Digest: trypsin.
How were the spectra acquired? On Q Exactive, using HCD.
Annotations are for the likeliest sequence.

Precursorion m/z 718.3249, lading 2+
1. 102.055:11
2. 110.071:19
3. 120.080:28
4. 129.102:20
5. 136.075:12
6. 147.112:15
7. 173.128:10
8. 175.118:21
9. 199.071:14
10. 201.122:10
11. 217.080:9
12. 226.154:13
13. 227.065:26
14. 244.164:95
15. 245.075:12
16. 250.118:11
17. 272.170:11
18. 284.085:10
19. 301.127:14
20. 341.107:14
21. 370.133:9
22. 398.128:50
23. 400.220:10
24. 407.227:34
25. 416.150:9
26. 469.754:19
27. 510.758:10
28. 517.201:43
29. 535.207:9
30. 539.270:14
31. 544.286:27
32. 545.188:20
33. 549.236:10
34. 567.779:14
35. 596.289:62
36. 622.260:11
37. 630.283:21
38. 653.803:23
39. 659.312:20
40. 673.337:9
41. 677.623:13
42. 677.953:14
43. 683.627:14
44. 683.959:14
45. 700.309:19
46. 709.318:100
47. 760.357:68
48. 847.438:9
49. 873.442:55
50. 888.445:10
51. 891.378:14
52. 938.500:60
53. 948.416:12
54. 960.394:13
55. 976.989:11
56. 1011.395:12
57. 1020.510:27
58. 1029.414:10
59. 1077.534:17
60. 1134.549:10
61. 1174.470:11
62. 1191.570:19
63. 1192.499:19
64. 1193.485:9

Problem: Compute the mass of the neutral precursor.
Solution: With 1.00728 as the proton mass, (m/z − 1.00728) × 2 = 1434.635 Da.

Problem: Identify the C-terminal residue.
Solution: Lysine, i.e. K.

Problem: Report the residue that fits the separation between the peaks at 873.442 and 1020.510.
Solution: The gap amounts to 147.068; the matching residue is phenylalanine (F) at residue mass 147.068.

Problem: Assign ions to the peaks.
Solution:
a1	102.055
imm. H	110.071
imm. F	120.080
y1-18	129.102
imm. Y	136.075
y1	147.112
a2	217.080
y2-18	226.154
b2-18	227.065
y2	244.164
b2	245.075
b3-18	284.085
internal HY	301.127
b4-18	341.107
b5-18	398.128
y3	407.227
y8^2+	510.758
internal TDHY	517.201
y9^2+	539.270
y4	544.286
y10^2+	567.779
y11^2+	596.289
y12^2+	653.803
y5	659.312
prec-18^2+	709.318
y6	760.357
y7	873.442
y8	1020.510
b10	1029.414
y9	1077.534
y10	1134.549
b11-18	1174.470
y11	1191.570

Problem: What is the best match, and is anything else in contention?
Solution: EN[+0.9840]GGGFLTDHYPK
Posterior probability: 99%

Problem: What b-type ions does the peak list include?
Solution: b2 and b10.

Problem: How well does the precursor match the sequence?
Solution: Theoretical m/z 718.3281; mass error -4.4 ppm.

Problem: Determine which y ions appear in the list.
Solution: y1, y2, y3, y4, y5, y6, y7, y8, y9, y10, y11 and y12.

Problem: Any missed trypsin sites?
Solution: Missed cleavages: none.